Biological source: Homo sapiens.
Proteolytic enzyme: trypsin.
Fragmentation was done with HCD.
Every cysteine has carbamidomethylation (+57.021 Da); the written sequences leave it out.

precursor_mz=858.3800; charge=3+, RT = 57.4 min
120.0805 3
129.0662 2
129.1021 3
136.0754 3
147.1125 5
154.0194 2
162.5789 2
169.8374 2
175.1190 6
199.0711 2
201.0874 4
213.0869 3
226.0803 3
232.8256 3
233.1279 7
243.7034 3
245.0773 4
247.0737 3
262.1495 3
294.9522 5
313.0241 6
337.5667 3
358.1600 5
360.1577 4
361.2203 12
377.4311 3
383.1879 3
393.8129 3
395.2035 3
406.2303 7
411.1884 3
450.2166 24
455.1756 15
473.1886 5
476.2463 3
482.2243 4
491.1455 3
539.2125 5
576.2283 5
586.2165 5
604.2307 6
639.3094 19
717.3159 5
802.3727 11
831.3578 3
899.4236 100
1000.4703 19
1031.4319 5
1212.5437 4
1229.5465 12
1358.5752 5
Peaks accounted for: 175.1190 y1 +R, 262.1495 y2 +S, 361.2203 y3 +V, 476.2463 y4 +D, 639.3094 y5 +Y, 802.3727 y6 +Y, 899.4236 y7 +P, 450.2166 y7++, 1000.4703 y8 +T, 1229.5465 y10 +ND, 1358.5752 y11 +E, 245.0773 b2 +ED, 358.1600 b3 +I, 473.1886 b4 +D, 604.2307 b5 +M, 717.3159 b6 +L, 1031.4319 b9 +QN[+0.9840]A, 455.1756 b4-H2O, 586.2165 b5-H2O, 201.0874 int(AE), 247.0737 int(DM), 360.1577 int(IDM), 539.2125 int(PYYD), 136.0754 Y immonium
Call: EDIDMLQN[+0.9840]ALAENDTPYYDVSR
Conf.: 55%
Next best: EDIDMLQ[+0.9840]NALAENDTPYYDVSR (confidence 45%)
Positional isomers that this scan does not fully resolve.
Source protein: VIP peptides (VIP, P01282); Protein's organism: Homo sapiens; Observed mass: 2572.118 Da